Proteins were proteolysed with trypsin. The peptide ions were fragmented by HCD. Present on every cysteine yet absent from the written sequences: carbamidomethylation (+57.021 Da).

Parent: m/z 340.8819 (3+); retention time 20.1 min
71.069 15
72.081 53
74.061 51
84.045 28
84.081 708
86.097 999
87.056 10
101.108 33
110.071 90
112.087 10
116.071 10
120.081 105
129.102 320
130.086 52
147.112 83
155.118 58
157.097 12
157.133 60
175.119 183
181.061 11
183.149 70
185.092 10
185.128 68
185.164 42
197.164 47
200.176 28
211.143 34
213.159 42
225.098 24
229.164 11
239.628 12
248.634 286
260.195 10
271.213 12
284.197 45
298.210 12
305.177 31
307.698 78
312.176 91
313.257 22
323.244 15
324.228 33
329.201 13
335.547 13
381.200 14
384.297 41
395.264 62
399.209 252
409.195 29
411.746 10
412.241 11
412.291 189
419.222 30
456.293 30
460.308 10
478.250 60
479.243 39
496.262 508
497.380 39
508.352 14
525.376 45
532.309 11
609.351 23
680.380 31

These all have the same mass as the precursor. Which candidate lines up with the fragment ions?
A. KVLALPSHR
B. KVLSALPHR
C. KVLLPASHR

Answer: A
The b and y ion matches total 10 for A, 3 for B and 4 for C.

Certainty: high
Peak assignments:
| m/z | ion |
|---|---|
| 175.119 | y(1) |
| 312.176 | y(2) |
| 399.209 | y(3) |
| 496.262 | y(4) |
| 248.634 | y(4)(2+) |
| 609.351 | y(5) |
| 305.177 | y(5)(2+) |
| 680.380 | y(6) |
| 412.291 | b(4) |
| 525.376 | b(5) |
| 381.200 | y(3)-H2O |
| 478.250 | y(4)-H2O |
| 239.628 | y(4)-H2O(2+) |
| 211.143 | b(2)-NH3 |
| 323.244 | b(3)-H2O |
| 324.228 | b(3)-NH3 |
| 395.264 | b(4)-NH3 |
| 508.352 | b(5)-NH3 |
| 101.108 | a(1) |
| 200.176 | a(2) |
| 313.257 | a(3) |
| 384.297 | a(4) |
| 497.380 | a(5) |
| 157.097 | internal-PS-CO |
| 157.133 | internal-LA-CO |
| 185.092 | internal-PS |
| 185.128 | internal-LA |
| 185.164 | internal-VL-CO |
| 213.159 | internal-VL |
| 225.098 | internal-SH |
| 284.197 | internal-VLA |
| 298.210 | internal-LAL |
| 72.081 | Imm-V |
| 84.081 | Imm-K-NH3 |
| 86.097 | Imm-L/I |
| 110.071 | Imm-H |
| 112.087 | Imm-R-NH3 |